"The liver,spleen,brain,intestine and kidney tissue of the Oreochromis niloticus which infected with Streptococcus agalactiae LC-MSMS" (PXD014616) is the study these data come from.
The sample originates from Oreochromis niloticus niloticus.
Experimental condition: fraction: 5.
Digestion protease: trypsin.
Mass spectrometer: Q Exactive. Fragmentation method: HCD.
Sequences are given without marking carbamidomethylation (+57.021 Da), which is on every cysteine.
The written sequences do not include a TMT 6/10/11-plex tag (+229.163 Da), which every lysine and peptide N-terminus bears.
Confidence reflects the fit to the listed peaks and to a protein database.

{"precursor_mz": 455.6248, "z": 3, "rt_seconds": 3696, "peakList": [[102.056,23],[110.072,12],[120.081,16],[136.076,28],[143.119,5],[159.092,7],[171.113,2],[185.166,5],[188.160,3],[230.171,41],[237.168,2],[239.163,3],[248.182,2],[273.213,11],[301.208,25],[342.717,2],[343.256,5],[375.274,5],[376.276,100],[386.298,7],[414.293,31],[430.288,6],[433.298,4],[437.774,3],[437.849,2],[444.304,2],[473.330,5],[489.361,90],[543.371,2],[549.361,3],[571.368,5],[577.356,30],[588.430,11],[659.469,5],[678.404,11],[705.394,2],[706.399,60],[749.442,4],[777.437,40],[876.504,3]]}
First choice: AIYEAVLK - high, 99%
Mass error: +3.3 ppm | Matched intensity: 85% | Bonds covered: 7 of 7 | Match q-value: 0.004 | From protein: Xaa-Pro dipeptidase (PEPD, A0A669D3H1) | Residues: 310-317 | Protein's organism: Oreochromis niloticus | Precursor neutral mass: 1363.853 Da | Residues whose order the peaks leave open: none
Peak annotations: 376.276 is y1 | 489.361 is y2 | 706.399 is b4 | 230.171 is whole tag | 777.437 is b5 | 414.293 is b2 | 577.356 is b3 | 136.076 is Imm-Y | 301.208 is b1 | 102.056 is Imm-E | 588.430 is y3 | 678.404 is a4 | 273.213 is a1 | 386.298 is a2 | 143.119 is int(AV-CO) | 659.469 is y4 | 749.442 is a5 | 549.361 is a3 | 876.504 is b6 | 171.113 is int(AV)